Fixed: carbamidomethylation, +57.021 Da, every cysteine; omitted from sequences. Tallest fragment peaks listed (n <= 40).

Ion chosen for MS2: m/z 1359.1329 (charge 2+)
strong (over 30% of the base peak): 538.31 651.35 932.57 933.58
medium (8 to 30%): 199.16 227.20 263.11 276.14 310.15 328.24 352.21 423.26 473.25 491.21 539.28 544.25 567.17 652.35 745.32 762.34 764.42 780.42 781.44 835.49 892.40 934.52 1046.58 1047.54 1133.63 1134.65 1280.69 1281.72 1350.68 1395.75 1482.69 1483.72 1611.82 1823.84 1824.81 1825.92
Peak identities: 276.14 [y_2], 423.26 [y_3], 538.31 [y_4], 651.35 [y_5], 764.42 [y_6], 835.49 [y_7], 932.57 [y_8], 1046.58 [y_9], 1133.63 [y_10], 1280.69 [y_11], 1395.75 [y_12], 1482.69 [y_13], 1611.82 [y_14], 1823.84 [y_16], 227.20 [b_2], 328.24 [b_3], 491.21 [b_4], 780.42 [b_7], 310.15 [b_3-H2O], 473.25 [b_4-H2O], 762.34 [b_7-H2O], 199.16 [a_2], 539.28 [y_4 iso1], 652.35 [y_5 iso1], 933.58 [y_8 iso1], 1047.54 [y_9 iso1], 1134.65 [y_10 iso1], 1281.72 [y_11 iso1], 1483.72 [y_13 iso1], 1824.81 [y_16 iso1]
Best hit: IITYSSDNPDESDFSNPAIIDFEK
Probability correct: 99%
Next best: nothing close
Elemental formula: C120H177N27O45
Mass error: +4.4 ppm
Cleavages seen: 18 of 23
From protein: precorrin-2 dehydrogenase (Nmar_0511, A9A1Z4)
Species: Nitrosopumilus maritimus
Precursor neutral mass: 2716.251 Da

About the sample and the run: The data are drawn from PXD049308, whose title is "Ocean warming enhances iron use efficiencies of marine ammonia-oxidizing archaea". Sample organism: Nitrosopumilus maritimus SCM1. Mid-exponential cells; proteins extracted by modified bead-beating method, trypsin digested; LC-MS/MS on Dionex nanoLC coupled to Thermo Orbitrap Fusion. The enzyme used for digestion was trypsin. The data come from Orbitrap Fusion. Fragments were measured at unit resolution, so match them within 0.5 m/z.